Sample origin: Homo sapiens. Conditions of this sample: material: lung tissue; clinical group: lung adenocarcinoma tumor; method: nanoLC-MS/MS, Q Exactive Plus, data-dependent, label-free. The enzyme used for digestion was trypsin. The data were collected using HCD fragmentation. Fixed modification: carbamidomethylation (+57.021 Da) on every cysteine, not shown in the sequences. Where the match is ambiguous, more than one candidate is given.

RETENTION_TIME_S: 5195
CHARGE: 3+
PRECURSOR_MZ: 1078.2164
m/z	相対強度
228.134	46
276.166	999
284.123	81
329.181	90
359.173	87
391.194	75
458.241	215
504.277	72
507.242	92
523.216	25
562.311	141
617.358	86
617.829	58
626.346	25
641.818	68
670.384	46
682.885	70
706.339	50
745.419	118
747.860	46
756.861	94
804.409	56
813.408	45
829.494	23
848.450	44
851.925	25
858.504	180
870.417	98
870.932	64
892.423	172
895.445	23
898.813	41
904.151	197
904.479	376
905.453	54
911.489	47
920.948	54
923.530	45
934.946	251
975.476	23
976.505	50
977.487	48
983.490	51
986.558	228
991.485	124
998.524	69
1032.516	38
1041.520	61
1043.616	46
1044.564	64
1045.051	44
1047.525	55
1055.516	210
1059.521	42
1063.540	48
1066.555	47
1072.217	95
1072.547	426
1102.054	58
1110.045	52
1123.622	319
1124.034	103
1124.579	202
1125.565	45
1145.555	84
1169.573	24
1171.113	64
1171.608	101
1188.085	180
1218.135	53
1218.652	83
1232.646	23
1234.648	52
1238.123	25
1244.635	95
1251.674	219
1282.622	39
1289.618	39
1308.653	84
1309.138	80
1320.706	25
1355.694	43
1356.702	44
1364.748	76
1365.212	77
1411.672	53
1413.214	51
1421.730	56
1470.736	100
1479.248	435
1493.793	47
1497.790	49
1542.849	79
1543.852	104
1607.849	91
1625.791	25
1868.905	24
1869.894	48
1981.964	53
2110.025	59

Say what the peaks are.
y2: 276.17
y3: 391.19
y4: 504.28
y5: 617.36
y6: 745.42
y7: 858.50
y8: 986.56
y9: 1123.62
y9^2+: 562.31
y10: 1251.67
y10^2+: 626.35
y11: 1364.75
y11^2+: 682.89
y12: 1493.79
y13: 1607.85
y15^2+: 911.49
y20^2+: 1171.11
y25^2+: 1413.21
y27^3+: 998.52
b5: 523.22
b9: 892.42
b12: 1145.56
b13: 1282.62
b13^2+: 641.82
b14: 1411.67
b14^2+: 706.34
b15^2+: 756.86
b16: 1625.79
b16^2+: 813.41
b17^2+: 870.42
b18: 1868.91
b18^2+: 934.95
b19: 1981.96
b19^2+: 991.49
b20: 2110.03
b20^2+: 1055.52
b21^2+: 1124.03
b22^2+: 1188.09
b23^2+: 1244.64
b24^2+: 1308.65
b25^2+: 1365.21
b26^2+: 1421.73
b27^2+: 1479.25
y10-17: 1234.65
y10-17^2+: 617.83
b15-18^2+: 747.86
b16-18^2+: 804.41
b27-17^2+: 1470.74
precursor-18^3+: 1072.22
precursor-17^3+: 1072.55
LN internal: 228.13
PAD internal: 284.12
TLN internal: 329.18
y20^2+ isotope: 1171.61
b18 isotope: 1869.89

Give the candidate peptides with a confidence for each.
1. (pyro)-QQPADAAARPGVHETLNEIQHQLQLLDTR | 99%